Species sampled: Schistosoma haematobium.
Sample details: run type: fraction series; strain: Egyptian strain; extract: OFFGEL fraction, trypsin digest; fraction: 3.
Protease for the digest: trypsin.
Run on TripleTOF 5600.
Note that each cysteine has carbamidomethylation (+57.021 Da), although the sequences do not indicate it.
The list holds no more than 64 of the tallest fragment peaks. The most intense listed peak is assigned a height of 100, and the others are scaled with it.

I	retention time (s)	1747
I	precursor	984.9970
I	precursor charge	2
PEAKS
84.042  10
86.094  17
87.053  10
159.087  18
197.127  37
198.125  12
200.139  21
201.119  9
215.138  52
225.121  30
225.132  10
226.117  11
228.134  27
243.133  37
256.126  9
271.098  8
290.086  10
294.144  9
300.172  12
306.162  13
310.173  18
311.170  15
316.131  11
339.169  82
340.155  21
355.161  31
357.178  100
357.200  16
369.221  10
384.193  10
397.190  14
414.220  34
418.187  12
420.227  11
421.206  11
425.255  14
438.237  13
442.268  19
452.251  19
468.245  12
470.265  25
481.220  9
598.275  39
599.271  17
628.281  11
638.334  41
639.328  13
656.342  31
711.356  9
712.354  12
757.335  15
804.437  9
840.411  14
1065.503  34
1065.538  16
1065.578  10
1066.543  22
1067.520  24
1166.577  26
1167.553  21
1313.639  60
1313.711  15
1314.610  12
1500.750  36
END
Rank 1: EINLWFTPQELCQYK (secure)
PTMs: only the fixed ones
Intensity explained: 59%
Cleavages seen: 9 of 14
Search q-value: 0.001
Organism: Schistosoma haematobium
Ions assigned:
310.173  y2
438.237  y3
598.275  y4
711.356  y5
1065.503  y8
1313.639  y10
243.133  b2
357.178  b3
470.265  b4
656.342  b5
420.227  y3-H2O
421.206  y3-NH3
225.121  b2-H2O
339.169  b3-H2O
340.155  b3-NH3
452.251  b4-H2O
638.334  b5-H2O
215.138  a2
442.268  a4
198.125  internal PQ-CO
200.139  internal IN-CO
226.117  internal PQ
228.134  internal IN
300.172  internal LW
355.161  internal PQE
468.245  internal PQEL
628.281  internal PQELC
86.094  imm(L/I)